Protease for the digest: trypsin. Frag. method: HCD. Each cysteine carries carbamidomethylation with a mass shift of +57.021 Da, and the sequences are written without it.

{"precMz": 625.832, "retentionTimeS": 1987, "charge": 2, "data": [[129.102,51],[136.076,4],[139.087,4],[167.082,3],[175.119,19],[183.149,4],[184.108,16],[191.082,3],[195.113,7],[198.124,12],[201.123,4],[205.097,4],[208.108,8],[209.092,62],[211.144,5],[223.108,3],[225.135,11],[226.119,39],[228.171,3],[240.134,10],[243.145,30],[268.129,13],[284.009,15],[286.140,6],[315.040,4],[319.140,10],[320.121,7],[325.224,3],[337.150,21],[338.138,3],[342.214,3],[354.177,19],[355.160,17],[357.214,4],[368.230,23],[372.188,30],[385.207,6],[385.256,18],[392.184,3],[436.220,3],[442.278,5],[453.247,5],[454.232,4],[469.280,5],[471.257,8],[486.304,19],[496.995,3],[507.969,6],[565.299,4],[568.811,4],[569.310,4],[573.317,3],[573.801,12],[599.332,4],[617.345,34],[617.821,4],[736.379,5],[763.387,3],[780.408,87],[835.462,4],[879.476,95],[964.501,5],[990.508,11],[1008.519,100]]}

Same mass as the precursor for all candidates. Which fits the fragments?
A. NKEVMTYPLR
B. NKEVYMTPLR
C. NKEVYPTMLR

The peptide is NKEVYMTPLR (B). How many b and y ions does each candidate match? 9 for A, 11 for B and 9 for C.

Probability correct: 0.99
Interpreted peaks:
  136.08 immonium Y
  175.12 y1
  183.15 internal PL-CO
  211.14 internal PL
  225.14 b2-H2O
  226.12 b2-NH3
  243.15 b2
  354.18 b3-H2O
  355.16 b3-NH3
  357.21 internal KEV
  368.23 y3-NH3
  372.19 b3
  385.26 y3
  392.18 internal EVY
  453.25 b4-H2O
  454.23 b4-NH3
  469.28 y4-NH3
  471.26 b4
  486.30 y4
  568.81 y9++
  569.31 y9++ M+1
  599.33 y5-H2O
  617.35 y5
  763.39 y6-NH3
  780.41 y6
  879.48 y7
  990.51 y8-H2O
  1008.52 y8